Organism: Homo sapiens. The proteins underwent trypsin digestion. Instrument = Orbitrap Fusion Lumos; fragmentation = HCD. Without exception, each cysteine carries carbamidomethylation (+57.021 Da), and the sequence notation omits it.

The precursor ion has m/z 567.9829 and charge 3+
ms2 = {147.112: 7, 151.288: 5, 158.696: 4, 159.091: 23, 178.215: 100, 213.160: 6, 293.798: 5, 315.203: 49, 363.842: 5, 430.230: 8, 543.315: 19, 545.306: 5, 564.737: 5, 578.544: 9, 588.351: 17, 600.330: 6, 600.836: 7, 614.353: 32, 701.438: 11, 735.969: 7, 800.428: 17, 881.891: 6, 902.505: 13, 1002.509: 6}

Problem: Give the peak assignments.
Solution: {"y1": 147.112, "imm. W": 159.091, "y3": 315.203, "y4": 430.230, "y5": 543.315, "b6": 588.351, "y6": 614.353, "b7": 701.438, "y7": 800.428, "b9": 902.505}

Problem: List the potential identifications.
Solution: KVGFVGISNWALDPAK (0.99)

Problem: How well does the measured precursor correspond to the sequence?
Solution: The calculated value is m/z 567.9823, and the resulting error is +1.1 ppm.

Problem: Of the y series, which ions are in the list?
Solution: y1, y3, y4, y5, y6 and y7.